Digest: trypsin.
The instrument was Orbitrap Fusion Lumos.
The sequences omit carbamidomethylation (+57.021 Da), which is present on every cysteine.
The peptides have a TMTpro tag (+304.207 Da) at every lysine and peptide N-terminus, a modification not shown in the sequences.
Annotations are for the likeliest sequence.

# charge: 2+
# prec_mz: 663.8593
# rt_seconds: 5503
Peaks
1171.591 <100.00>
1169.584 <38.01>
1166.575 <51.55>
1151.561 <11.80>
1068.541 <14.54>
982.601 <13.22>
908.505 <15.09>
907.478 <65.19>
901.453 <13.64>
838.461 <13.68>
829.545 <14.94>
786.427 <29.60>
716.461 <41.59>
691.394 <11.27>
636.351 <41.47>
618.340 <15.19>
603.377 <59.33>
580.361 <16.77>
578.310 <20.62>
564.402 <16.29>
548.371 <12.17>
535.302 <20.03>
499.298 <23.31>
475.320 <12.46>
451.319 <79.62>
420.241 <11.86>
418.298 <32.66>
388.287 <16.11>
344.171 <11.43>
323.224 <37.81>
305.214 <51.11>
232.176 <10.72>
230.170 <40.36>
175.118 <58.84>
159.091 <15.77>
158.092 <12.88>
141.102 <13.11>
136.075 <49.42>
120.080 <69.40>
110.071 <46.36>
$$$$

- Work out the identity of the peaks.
  175.118 = y1 +R, 907.478 = y7, 420.241 = b1 +D, 578.310 = b3 +AS, 691.394 = b4 +I, 838.461 = b5 +F, 158.092 = y1-NH3, 344.171 = y2-NH3, 120.080 = F immonium, 159.091 = W immonium, 305.214 = whole tag

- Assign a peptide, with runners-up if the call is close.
  DASIFQWR [99%]